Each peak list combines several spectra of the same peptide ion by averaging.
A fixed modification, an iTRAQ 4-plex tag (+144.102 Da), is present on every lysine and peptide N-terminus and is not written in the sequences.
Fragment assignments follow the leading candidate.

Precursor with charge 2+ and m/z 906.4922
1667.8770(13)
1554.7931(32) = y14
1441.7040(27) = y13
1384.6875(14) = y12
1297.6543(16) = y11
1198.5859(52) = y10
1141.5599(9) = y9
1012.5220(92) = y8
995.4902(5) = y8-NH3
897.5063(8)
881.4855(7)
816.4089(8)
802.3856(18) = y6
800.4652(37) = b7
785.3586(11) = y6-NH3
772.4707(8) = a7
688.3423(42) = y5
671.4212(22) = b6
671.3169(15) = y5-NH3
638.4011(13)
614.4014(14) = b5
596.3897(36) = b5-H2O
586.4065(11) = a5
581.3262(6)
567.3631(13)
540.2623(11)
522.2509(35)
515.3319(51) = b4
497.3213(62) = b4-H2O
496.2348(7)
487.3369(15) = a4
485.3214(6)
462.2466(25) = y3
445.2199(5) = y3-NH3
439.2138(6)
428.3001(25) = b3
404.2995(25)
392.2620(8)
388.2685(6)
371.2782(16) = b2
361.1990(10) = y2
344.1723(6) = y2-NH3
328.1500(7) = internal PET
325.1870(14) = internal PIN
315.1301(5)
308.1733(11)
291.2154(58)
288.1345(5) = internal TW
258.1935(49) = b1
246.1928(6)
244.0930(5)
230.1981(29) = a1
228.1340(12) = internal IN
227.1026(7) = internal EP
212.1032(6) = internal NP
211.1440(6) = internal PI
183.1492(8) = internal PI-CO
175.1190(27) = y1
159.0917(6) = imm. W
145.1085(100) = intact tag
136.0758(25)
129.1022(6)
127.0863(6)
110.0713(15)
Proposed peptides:
#1 ILGSVGEPINPETWR, 0.99
Residues whose order the peaks leave open: P8-I9, P11-E12

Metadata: Material from Plasmodium falciparum was analysed. Fragmentation was carried out by HCD.